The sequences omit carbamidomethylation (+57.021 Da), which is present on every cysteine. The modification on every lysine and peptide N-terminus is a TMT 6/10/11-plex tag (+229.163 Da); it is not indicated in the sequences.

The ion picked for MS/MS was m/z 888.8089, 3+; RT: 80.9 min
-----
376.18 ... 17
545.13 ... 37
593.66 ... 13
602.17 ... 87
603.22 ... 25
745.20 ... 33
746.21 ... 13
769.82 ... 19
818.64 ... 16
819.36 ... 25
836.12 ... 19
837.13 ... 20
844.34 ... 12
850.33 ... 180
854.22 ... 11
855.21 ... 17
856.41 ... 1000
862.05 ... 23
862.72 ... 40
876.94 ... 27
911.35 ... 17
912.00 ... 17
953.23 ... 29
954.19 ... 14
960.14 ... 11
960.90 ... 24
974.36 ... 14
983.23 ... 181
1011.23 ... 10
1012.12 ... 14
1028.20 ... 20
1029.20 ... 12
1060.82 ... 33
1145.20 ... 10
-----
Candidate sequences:
- SLDAEPSVPSAAKPSS(ph)PEK (0.75)
- SLDAEPSVPSAAKPS(ph)SPEK (0.25)
From protein: Pogo transposable element with ZNF domain (Pogz, Q8BZH4) | Location: 407-425 | Neutral mass: 2663.405 Da
Peak labels (best match): [(545.13, "b3"), (602.17, "y3"), (603.22, "y3 isotope"), (745.20, "b5"), (746.21, "b5 isotope"), (862.72, "y13-H3PO4 2+"), (953.23, "y6"), (954.19, "y6 isotope"), (960.90, "y14 2+"), (983.23, "b16-H3PO4 2+"), (1060.82, "y16 2+")]

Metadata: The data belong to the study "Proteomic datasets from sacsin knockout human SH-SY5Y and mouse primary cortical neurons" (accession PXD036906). The specimen is from Mus musculus. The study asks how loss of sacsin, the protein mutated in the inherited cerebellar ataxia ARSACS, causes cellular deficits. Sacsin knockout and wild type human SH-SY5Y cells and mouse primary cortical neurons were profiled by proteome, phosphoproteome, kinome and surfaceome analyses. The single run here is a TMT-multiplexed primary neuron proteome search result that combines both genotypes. Peptides were generated by digestion with trypsin. The method of fragmentation was CID. Expect fragment mass errors of up to 0.5 m/z.